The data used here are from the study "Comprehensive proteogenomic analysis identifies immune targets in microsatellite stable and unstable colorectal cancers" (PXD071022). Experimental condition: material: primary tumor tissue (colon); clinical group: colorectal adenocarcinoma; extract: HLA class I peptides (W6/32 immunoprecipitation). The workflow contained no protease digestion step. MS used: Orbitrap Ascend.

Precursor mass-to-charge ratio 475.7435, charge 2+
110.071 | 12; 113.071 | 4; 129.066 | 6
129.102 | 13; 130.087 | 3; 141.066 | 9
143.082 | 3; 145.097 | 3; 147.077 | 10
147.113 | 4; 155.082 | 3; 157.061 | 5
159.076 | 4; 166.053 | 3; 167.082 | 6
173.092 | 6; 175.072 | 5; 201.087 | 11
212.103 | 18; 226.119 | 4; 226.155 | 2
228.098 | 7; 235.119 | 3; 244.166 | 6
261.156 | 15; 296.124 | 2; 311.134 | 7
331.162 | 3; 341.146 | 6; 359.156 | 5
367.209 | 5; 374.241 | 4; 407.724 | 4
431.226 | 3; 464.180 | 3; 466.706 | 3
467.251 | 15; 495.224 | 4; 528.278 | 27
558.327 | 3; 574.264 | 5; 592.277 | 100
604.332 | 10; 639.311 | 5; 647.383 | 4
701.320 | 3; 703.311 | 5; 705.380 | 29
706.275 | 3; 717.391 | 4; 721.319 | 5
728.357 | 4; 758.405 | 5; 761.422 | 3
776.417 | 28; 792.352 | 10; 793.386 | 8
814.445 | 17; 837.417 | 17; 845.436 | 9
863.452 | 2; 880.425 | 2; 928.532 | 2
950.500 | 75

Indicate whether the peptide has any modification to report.
Negative.

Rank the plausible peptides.
SSATETINK
Match confidence: 99%

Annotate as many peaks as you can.
y6 705.380
y7 776.417
y2 261.156
y1-H2O 129.102
y5 604.332
a2 147.077
y8-H2O 845.436
b3-H2O 228.098
y7-H2O 758.405
b2 175.072
b2-H2O 157.061
y3 374.241
y1 147.113
y1-NH3 130.087
y8 863.452